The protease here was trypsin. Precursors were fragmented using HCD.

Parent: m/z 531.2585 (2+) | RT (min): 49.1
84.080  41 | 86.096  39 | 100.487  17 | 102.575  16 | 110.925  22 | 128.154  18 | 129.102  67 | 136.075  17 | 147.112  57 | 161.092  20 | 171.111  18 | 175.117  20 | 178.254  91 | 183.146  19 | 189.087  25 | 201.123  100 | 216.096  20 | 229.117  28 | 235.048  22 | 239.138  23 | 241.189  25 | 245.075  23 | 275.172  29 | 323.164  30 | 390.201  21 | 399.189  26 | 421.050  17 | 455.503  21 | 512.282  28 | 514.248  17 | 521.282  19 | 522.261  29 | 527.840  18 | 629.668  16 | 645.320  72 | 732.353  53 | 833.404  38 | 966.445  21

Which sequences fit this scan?
1) DLTSPSAN[Deamidated]GAK (almost certain, 98%)

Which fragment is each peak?
Imm-K-NH3 (84.080) | Imm-L/I (86.096) | y1-H2O (129.102) | y1 (147.112) | internal TS-CO (161.092) | internal TS (189.087) | a2 (201.123) | b2 (229.117) | y3 (275.172) | y7^2 (323.164) | y4 (390.201) | b4-H2O (399.189) | b5 (514.248) | p-H2O^2 (522.261) | y7 (645.320) | y8 (732.353) | y9 (833.404)

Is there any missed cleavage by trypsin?
No site was missed.

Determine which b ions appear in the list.
b2 and b5.